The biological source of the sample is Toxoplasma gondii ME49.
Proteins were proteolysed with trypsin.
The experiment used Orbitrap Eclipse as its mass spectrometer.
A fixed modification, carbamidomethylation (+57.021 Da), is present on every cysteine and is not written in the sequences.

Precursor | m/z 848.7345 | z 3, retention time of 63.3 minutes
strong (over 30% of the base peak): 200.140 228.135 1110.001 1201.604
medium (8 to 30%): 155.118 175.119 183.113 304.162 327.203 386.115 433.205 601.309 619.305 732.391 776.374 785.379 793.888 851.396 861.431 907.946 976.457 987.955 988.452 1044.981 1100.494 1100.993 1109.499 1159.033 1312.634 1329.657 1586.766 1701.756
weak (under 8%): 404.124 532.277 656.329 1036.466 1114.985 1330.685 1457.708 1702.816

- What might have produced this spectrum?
  - NLVENCLDEQQPKDELSVEER (confident, 99%)

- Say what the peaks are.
  1201.604 y10; 200.140 a2; 1110.001 y18^2 isotope; 228.135 b2; 327.203 b3; 1109.499 y18^2; 1044.981 y17^2; 1100.993 y18-NH3^2; 1159.033 y19^2; 988.452 y16^2 isotope; 976.457 y8; 861.431 y7; 619.305 y5; 304.162 y2; 907.946 y15^2; 793.888 y13^2; 1100.494 y18-H2O^2; 1312.634 y11-NH3; 851.396 y14^2; 732.391 y6; 987.955 y16^2; 1329.657 y11; 601.309 y10^2; 433.205 y3; 175.119 y1; 1586.766 y13; 785.379 y13-NH3^2; 386.115 int. ENC-H2O; 656.329 y11-H2O^2; 404.124 int. ENC; 532.277 y4; 1036.466 y17-NH3^2; 1457.708 y12